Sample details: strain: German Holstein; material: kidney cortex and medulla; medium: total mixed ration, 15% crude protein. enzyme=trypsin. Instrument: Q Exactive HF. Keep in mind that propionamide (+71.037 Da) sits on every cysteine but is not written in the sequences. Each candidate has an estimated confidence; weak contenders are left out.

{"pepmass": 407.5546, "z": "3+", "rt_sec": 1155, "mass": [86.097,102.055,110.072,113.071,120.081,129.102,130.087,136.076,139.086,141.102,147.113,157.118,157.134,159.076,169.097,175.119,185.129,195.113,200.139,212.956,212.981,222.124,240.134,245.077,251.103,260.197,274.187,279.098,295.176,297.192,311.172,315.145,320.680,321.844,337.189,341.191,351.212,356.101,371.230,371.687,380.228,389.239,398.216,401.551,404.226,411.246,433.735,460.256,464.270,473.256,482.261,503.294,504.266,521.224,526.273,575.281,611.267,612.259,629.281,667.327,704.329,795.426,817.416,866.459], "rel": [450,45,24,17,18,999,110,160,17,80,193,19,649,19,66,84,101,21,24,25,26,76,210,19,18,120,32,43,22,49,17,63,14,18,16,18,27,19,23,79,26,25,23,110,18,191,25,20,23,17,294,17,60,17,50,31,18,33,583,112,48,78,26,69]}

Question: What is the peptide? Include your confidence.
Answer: EKPAKYDEIK
Conf.: secure

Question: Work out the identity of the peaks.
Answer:
* 147.11 = y1 +K
* 260.20 = y2 +I
* 389.24 = y3 +E
* 504.27 = y4 +D
* 667.33 = y5 +Y
* 795.43 = y6 +K
* 398.22 = y6²⁺
* 866.46 = y7 +A
* 433.74 = y7²⁺
* 482.26 = y8²⁺ +P
* 321.84 = y8³⁺
* 129.10 = y1-H2O
* 130.09 = y1-NH3
* 371.23 = y3-H2O
* 473.26 = y8-H2O²⁺
* 240.13 = b2-H2O
* 337.19 = b3-H2O
* 169.10 = b3-H2O²⁺
* 102.06 = a1
* 401.55 = p-H2O³⁺
* 297.19 = int. KPA
* 460.26 = int. PAKY
* 521.22 = int. YDEI
* 575.28 = int. PAKYD
* 704.33 = int. PAKYDE
* 86.10 = immonium L/I
* 136.08 = immonium Y